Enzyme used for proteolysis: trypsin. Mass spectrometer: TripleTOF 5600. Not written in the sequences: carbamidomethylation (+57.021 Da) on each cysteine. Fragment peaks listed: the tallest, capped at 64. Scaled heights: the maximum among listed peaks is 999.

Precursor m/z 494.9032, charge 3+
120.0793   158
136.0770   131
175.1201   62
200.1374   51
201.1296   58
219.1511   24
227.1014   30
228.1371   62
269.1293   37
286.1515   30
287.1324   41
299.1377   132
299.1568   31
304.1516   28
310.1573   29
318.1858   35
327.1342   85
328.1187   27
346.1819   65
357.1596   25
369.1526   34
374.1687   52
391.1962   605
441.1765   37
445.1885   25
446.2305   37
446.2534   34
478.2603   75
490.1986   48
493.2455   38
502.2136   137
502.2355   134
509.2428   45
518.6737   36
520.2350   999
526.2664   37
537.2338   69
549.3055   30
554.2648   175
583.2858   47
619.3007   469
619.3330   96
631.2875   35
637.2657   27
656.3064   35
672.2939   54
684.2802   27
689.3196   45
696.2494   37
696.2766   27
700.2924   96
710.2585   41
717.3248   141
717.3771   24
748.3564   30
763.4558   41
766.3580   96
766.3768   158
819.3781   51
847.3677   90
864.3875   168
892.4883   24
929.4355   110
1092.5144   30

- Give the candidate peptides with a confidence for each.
  NLYYYFVESER - firm

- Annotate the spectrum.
  imm. F 120.0793
imm. Y 136.0770
y1 175.1201
a2 200.1374
b2 228.1371
y2-H2O 286.1515
y2-NH3 287.1324
internal-YY-CO 299.1377
y5++ 310.1573
internal-YY 327.1342
b3-NH3 374.1687
b3 391.1962
internal-YYY 490.1986
y4-H2O 502.2355
y4 520.2350
a4 526.2664
b4-NH3 537.2338
b4 554.2648
y5 619.3007
internal-YYYF 637.2657
b5-NH3 700.2924
b5 717.3248
y6-H2O 748.3564
y6 766.3768
b6-NH3 847.3677
b6 864.3875
y7 929.4355
b8 1092.5144

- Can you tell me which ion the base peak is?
  m/z 520.2350 is due to y4, that is, the last 4 residues (ESER), charge 1+.